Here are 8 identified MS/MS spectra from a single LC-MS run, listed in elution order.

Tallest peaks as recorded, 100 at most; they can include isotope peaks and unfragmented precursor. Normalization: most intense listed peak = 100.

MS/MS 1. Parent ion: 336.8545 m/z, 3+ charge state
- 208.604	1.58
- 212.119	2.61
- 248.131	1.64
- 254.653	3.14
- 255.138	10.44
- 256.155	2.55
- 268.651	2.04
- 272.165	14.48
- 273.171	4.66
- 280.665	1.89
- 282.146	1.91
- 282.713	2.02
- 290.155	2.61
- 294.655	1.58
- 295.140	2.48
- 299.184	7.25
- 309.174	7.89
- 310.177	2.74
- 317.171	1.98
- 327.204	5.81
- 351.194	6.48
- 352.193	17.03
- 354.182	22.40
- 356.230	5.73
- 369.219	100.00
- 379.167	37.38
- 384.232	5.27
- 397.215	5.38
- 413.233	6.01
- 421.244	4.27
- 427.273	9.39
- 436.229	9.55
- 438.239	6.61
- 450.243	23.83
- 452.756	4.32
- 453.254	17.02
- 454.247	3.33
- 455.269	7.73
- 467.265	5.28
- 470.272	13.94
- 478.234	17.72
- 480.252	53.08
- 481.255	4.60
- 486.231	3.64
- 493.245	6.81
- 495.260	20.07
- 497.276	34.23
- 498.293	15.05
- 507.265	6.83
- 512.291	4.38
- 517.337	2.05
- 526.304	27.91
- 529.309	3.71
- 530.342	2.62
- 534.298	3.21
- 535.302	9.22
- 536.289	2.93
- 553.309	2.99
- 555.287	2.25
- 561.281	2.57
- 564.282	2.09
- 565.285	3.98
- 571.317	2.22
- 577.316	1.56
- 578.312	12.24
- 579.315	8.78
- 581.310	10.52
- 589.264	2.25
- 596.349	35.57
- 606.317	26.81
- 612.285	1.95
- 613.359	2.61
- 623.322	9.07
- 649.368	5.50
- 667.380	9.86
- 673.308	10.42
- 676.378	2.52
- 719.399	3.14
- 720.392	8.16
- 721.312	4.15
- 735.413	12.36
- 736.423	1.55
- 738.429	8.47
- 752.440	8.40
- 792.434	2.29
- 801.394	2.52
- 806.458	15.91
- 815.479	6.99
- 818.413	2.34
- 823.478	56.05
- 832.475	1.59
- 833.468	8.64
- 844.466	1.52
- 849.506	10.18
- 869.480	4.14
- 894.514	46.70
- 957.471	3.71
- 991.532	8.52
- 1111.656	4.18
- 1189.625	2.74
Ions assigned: 272.165: y2; 369.219: y3; 497.276: y4; 596.349: y5; 752.440: y6; 823.478: y7; 894.514: y8; 512.291: b5; 255.138: y2-NH3; 352.193: y3-NH3; 480.252: y4-NH3; 735.413: y6-NH3; 806.458: y7-NH3; 495.260: b5-NH3; 248.131: b5-NH3^2+; 623.322: b6-NH3; 327.204: internal-ARV; 384.232: internal-RVQ; 455.269: internal-ARVQ; 273.171: y2 13C; 481.255: y4-NH3 13C; 736.423: y6-NH3 13C
Peptide: NAARVQPPR 90%

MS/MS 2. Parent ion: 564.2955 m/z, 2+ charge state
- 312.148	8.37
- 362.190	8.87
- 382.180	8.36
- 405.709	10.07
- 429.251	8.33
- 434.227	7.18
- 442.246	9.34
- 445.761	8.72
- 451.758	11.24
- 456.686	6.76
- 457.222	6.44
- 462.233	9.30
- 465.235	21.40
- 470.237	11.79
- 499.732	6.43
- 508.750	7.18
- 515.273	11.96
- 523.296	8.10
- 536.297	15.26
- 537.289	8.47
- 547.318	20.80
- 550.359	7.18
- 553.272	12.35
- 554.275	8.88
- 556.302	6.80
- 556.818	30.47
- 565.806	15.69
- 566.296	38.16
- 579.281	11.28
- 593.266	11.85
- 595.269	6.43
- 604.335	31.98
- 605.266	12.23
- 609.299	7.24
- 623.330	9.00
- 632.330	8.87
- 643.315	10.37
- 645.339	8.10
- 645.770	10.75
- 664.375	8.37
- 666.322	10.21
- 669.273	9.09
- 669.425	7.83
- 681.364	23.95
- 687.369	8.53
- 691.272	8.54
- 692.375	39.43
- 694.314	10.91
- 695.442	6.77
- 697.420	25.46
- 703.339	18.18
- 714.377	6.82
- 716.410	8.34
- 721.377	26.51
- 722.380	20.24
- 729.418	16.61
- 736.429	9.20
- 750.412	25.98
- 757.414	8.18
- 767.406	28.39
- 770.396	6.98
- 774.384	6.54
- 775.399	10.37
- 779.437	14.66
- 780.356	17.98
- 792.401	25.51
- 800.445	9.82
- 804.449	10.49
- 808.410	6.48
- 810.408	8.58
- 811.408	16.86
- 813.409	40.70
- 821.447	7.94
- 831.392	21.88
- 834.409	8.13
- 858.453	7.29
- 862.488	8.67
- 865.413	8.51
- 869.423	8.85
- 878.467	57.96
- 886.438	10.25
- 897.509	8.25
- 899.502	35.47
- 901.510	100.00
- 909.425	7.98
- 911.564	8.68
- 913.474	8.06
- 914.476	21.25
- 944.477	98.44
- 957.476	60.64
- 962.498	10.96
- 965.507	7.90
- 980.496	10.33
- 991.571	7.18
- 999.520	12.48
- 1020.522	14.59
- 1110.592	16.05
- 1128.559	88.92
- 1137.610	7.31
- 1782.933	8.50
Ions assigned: 553.272: y5; 681.364: y6; 810.408: y7; 405.709: y7^2+; 957.476: y8; 632.330: b6; 962.498: b9; 792.401: y7-H2O; 470.237: y8-H2O^2+; 944.477: b9-H2O; 604.335: a6; 554.275: y5 13C
Peptide: AVFEKGMKAF 99%

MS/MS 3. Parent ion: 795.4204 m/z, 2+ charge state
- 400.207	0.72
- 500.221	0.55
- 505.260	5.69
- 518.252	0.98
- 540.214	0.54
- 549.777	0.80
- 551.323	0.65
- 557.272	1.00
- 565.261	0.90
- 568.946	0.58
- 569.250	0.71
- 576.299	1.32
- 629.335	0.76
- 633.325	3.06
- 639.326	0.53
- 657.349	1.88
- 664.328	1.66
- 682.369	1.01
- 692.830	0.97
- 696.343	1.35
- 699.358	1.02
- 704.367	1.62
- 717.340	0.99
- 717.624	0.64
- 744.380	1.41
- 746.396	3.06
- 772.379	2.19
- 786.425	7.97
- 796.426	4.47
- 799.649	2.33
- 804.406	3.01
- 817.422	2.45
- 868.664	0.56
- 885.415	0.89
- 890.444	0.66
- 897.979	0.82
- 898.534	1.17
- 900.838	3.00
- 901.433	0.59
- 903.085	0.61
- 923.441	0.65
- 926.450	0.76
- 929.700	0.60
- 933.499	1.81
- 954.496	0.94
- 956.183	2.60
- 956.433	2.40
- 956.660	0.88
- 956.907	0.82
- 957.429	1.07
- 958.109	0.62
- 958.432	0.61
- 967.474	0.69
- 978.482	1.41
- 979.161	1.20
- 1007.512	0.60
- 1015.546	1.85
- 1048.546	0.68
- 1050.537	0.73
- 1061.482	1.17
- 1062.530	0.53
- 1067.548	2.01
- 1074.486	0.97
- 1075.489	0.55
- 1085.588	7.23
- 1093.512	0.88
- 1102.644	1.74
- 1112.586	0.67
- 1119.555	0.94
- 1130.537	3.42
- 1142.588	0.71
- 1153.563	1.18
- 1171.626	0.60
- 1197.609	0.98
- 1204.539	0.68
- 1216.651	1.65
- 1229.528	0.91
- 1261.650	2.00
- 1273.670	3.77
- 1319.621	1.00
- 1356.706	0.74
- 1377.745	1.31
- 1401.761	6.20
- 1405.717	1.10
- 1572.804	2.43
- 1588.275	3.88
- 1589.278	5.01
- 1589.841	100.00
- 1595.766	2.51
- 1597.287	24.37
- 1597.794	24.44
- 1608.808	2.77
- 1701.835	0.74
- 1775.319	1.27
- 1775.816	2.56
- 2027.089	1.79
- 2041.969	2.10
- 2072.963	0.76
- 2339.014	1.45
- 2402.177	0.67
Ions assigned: 505.260: y5; 576.299: y6; 786.425: y8; 933.499: y9; 1216.651: y12; 1273.670: y13; 1401.761: y14; 657.349: b7; 804.406: b8; 1085.588: b11; 1356.706: b14; 1015.546: y10-NH3; 1589.841: prec
Peptide: STKGPSVFPLAPSSKS 90%

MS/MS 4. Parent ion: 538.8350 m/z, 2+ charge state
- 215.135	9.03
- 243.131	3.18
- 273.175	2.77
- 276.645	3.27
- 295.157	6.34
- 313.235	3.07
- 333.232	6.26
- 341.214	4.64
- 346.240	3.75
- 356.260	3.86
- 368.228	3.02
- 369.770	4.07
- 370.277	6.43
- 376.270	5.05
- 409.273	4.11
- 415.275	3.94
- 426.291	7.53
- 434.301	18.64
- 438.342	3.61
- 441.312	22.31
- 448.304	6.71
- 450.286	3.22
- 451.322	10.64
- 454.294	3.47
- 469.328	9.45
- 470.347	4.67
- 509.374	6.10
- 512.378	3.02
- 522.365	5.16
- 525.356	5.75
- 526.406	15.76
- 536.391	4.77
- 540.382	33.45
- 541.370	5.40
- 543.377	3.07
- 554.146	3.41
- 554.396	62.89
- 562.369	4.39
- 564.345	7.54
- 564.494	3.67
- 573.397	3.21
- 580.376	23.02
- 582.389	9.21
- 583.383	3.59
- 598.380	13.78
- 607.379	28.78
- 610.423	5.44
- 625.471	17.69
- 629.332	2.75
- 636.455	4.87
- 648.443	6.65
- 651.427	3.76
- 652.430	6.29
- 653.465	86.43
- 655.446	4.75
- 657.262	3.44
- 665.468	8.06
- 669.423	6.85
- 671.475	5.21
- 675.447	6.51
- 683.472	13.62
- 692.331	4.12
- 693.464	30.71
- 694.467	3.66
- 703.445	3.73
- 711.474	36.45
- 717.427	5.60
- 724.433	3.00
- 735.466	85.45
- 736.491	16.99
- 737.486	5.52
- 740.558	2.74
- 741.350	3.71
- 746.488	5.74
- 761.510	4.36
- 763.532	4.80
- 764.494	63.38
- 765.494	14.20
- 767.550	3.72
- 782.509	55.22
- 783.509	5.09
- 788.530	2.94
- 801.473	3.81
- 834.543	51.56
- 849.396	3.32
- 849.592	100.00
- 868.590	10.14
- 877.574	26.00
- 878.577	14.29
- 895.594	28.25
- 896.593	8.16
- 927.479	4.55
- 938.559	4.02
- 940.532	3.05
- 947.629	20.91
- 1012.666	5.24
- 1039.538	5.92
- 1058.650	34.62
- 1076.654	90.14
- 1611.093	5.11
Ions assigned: 295.157: y2; 607.379: y5; 735.466: y6; 368.228: y6^2+; 834.543: y7; 947.629: y8; 243.131: b2; 598.380: b5; 711.474: b6; 782.509: b7; 895.594: b8; 448.304: b8^2+; 409.273: y7-NH3^2+; 580.376: b5-H2O; 693.464: b6-H2O; 764.494: b7-H2O; 877.574: b8-H2O; 215.135: a2; 683.472: a6; 1076.654: prec; 356.260: internal-VKK; 370.277: internal-KKI; 441.312: internal-KKIA; 694.467: b6-H2O 13C; 765.494: b7-H2O 13C; 783.509: b7 13C; 878.577: b8-H2O 13C; 896.593: b8 13C
Peptide: ELVKKIAIY 99%

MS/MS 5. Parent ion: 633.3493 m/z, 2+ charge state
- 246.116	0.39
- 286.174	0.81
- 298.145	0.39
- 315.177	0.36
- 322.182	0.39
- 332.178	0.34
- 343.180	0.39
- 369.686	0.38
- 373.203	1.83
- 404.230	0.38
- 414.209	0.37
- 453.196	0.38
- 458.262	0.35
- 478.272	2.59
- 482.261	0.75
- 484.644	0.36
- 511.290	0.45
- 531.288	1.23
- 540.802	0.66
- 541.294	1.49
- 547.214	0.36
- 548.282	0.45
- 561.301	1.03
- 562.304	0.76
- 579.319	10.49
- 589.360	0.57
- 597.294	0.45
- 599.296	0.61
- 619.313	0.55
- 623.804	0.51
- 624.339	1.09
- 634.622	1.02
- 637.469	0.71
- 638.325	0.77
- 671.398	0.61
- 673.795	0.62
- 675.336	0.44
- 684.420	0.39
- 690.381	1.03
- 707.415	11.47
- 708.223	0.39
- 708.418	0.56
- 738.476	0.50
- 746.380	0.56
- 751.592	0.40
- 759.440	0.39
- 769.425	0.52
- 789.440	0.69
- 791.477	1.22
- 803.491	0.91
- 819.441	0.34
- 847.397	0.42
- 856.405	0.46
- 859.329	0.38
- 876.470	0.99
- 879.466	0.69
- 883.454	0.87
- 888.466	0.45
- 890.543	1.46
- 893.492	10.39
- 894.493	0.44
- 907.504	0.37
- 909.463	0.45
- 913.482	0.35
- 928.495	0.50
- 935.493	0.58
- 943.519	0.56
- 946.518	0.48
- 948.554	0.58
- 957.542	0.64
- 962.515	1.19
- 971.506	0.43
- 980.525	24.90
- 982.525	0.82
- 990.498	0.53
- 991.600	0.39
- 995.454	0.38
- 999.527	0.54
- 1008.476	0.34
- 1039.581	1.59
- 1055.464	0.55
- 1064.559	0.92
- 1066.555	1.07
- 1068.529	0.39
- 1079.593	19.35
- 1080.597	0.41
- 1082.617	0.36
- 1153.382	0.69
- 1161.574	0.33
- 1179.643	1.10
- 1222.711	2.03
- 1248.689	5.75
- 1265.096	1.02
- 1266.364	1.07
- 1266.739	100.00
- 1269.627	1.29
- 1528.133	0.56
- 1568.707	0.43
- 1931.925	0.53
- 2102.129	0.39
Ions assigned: 322.182: y2; 478.272: y4; 579.319: y5; 707.415: y6; 893.492: y7; 980.525: y8; 1079.593: y9; 286.174: b3; 373.203: b4; 404.230: y3-NH3; 690.381: y6-NH3; 876.470: y7-NH3; 962.515: y8-H2O; 531.288: y9-H2O^2+; 624.339: prec-H2O^2+; 315.177: internal-WK; 708.418: y6 13C; 894.493: y7 13C; 1080.597: y9 13C
Peptide: SVVSWKTGVFR 99%

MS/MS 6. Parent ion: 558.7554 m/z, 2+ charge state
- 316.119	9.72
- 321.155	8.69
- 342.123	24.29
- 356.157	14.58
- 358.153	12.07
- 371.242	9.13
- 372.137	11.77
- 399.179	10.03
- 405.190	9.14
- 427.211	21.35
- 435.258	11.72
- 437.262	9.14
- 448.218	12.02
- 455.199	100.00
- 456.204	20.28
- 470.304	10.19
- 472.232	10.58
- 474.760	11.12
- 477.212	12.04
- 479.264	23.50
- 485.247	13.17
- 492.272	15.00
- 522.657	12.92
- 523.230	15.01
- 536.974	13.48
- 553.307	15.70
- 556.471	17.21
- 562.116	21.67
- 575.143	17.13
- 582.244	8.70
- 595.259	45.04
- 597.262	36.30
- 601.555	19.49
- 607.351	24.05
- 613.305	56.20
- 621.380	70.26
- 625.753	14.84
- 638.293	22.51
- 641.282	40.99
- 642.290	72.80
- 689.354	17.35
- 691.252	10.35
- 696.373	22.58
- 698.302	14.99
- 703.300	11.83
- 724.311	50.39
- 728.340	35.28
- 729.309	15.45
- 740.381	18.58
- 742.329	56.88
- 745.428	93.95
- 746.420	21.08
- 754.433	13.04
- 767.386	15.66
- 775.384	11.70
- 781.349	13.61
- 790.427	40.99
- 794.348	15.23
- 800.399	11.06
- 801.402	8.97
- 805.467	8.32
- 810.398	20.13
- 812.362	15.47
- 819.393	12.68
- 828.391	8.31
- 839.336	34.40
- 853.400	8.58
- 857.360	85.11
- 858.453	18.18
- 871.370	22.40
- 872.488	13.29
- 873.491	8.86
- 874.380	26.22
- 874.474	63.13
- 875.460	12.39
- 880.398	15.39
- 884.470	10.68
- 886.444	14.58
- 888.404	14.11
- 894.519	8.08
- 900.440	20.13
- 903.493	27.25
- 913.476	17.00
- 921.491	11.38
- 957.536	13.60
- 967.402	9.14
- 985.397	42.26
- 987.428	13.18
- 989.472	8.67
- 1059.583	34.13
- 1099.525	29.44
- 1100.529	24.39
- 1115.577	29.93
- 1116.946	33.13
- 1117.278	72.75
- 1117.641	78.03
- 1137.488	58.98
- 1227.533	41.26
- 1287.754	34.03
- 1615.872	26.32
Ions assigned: 775.384: y6; 342.123: b3; 455.199: b4; 641.282: b5; 321.155: b5^2+; 742.329: b6; 857.360: b7; 985.397: b8; 358.153: y3-NH3; 724.311: b6-H2O; 839.336: b7-H2O; 967.402: b8-H2O; 427.211: a4; 456.204: b4 13C
Peptide: THCLWTDQL 99%

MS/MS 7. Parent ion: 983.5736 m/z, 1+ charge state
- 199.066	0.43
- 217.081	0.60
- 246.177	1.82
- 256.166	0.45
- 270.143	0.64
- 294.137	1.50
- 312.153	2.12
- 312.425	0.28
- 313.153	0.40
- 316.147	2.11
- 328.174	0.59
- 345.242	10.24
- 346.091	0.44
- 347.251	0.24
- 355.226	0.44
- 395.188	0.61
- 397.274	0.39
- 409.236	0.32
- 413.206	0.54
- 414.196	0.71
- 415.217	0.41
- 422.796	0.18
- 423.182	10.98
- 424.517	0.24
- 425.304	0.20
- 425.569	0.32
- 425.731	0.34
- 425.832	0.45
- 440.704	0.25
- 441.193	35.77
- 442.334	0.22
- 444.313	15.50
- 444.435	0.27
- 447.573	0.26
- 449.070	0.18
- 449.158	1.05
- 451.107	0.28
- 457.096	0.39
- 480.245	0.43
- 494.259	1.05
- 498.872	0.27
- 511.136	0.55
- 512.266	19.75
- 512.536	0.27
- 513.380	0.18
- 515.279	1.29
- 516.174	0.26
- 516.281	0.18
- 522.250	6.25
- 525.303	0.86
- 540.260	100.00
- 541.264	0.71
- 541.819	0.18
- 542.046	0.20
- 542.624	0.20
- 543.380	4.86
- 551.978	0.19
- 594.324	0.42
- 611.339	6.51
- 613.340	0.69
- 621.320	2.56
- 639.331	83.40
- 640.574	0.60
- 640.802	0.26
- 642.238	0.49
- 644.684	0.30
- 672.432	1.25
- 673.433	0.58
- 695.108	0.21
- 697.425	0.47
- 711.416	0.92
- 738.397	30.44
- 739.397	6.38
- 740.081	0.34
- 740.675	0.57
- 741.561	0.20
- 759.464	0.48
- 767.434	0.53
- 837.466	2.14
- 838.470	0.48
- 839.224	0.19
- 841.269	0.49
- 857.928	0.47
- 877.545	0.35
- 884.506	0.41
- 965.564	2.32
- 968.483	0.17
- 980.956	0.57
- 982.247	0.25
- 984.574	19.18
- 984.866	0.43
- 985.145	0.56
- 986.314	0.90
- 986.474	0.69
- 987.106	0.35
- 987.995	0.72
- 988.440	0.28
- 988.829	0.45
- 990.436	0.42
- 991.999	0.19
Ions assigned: 246.177: y2; 345.242: y3; 444.313: y4; 543.380: y5; 672.432: y6; 759.464: y7; 312.153: b3; 441.193: b4; 540.260: b5; 639.331: b6; 738.397: b7; 837.466: b8; 423.182: b4-H2O; 522.250: b5-H2O; 621.320: b6-H2O; 512.266: a5; 611.339: a6; 965.564: prec-H2O; 199.066: internal-SE-H2O; 217.081: internal-SE; 316.147: internal-SEV; 397.274: internal-VVVV; 415.217: internal-SEVV; 313.153: b3 13C; 541.264: b5 13C; 673.433: y6 13C; 739.397: b7 13C; 838.470: b8 13C
Peptide: (pyro)-QISEVVVVK 99%

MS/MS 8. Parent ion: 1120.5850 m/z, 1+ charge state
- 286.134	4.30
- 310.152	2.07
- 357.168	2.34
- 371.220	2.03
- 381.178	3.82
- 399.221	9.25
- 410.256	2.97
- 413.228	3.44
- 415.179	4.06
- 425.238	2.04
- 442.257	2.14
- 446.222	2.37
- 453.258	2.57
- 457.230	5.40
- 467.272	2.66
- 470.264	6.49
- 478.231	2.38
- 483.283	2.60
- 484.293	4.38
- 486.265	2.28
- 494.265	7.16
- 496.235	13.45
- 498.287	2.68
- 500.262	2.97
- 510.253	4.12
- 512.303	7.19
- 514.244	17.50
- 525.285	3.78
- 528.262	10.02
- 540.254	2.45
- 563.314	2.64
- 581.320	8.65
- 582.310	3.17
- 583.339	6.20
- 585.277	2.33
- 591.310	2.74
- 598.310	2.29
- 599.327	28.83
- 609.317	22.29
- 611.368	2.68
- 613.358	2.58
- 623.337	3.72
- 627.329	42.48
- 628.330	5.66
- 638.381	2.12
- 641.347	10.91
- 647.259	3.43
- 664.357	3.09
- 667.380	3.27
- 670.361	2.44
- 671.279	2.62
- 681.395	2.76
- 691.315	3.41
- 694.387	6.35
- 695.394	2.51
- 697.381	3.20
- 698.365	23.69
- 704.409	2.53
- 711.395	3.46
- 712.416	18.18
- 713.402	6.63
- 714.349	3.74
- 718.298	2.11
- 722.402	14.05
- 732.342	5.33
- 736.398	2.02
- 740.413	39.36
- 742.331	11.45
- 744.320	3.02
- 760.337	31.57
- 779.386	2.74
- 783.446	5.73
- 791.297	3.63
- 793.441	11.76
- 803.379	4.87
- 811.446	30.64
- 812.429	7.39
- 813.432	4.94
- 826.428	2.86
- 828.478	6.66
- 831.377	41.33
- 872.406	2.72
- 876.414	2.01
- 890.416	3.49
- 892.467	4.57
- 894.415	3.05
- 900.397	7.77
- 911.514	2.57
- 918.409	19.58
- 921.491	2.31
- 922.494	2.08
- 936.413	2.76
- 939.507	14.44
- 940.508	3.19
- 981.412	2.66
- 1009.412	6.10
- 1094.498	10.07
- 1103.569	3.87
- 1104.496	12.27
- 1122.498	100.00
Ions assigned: 381.178: y3; 494.265: y4; 664.357: y6; 779.386: y7; 892.467: y8; 457.230: b4; 514.244: b5; 627.329: b6; 740.413: b7; 811.446: b8; 939.507: b9; 496.235: b5-H2O; 609.317: b6-H2O; 722.402: b7-H2O; 793.441: b8-H2O; 921.491: b9-H2O; 599.327: a6; 712.416: a7; 783.446: a8; 911.514: a9; 1103.569: prec-NH3; 286.134: internal-LDG; 399.221: internal-LDGL; 628.330: b6 13C; 922.494: b9-H2O 13C; 940.508: b9 13C
Peptide: EVLDGLLAQY 99%

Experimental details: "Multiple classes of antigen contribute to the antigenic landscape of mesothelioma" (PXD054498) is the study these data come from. Source species: Homo sapiens. Experimental condition: material: pleural effusion cells; clinical group: epithelioid malignant pleural mesothelioma; extract: HLA class I peptides (W6/32 immunoprecipitation). Enzyme field: none; sample not digested. For these measurements the instrument was Bruker Daltonics timsTOF series.